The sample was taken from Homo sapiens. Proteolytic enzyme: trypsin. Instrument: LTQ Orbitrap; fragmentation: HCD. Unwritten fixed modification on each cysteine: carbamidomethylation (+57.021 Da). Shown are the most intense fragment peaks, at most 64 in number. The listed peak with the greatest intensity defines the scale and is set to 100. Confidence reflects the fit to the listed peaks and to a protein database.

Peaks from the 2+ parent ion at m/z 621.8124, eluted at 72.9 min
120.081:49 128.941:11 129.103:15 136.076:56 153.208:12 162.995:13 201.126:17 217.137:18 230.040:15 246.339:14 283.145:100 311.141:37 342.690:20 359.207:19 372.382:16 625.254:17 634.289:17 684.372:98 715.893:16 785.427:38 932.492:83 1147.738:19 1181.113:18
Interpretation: YFFTPLDSPR
Chance of being right: 90%
Modified residues: none
Share of listed intensity explained: 70%
Bond coverage: 4 of 9
Species: Homo sapiens
Measured neutral mass: 1241.610 Da
Fragment ions: {"120.081": "immonium F", "136.076": "immonium Y", "283.145": "a2", "311.141": "b2", "342.690": "y6²⁺", "359.207": "y3", "684.372": "y6", "785.427": "y7", "932.492": "y8"}